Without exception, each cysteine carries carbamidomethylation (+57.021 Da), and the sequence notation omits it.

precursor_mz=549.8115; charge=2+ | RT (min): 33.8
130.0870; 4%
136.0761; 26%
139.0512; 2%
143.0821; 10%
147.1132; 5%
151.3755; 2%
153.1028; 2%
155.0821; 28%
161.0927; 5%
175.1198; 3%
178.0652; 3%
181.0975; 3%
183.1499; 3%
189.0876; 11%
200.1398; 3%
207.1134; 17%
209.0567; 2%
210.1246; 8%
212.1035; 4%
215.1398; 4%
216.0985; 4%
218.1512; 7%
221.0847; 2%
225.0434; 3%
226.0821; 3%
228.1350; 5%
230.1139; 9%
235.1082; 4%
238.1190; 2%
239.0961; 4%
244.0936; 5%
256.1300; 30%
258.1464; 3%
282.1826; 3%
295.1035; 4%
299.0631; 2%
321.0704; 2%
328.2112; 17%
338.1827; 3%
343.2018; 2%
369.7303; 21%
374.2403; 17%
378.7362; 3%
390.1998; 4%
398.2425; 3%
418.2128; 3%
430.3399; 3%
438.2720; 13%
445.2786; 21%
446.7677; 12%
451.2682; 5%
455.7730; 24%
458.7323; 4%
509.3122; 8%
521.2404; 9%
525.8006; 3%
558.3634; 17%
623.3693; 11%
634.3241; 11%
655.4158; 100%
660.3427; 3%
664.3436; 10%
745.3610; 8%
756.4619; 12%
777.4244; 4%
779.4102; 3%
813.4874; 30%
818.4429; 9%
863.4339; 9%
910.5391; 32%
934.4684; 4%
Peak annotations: 147.11 (y1 +K), 218.15 (y2 +A), 374.24 (y3 +K[+27.9949]), 445.28 (y4 +A), 558.36 (y5 +L), 655.42 (y6 +P), 328.21 (y6++), 756.46 (y7 +T), 378.74 (y7++), 813.49 (y8 +G), 910.54 (y9 +P), 455.77 (y9++), 189.09 (b2 +ST), 130.09 (y1-NH3), 200.14 (y2-H2O), 369.73 (y7-H2O++), 398.24 (y8-H2O++), 446.77 (y9-H2O++), 161.09 (a2), 258.15 (a3), 155.08 (int PG), 228.14 (int AK[+27.9949]), 238.12 (int TPG-H2O), 256.13 (int TPG), 282.18 (int PLA), 438.27 (int PLAK[+27.9949]), 509.31 (int PLAK[+27.9949]A)
Possible peptides:
* STPGTPLAK[+27.9949]AK - highly likely
Elemental formula: C48H83N13O16; Error: +0.3 ppm; Matched intensity: 64%; Bonds covered: 9 of 10; Protein match: Myosin light chain 6B (Myl6b, Q8CI43); Protein positions: 24-34; Measured neutral mass: 1097.608 Da; Residues whose order the peaks leave open: S1-T2

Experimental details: Sample from Mus musculus. Experimental condition: material: soleus muscle fiber sarcoplasm, laser-microdissected; extract: tryptic digest. Proteins were proteolysed with trypsin. MS instrument: Q Exactive.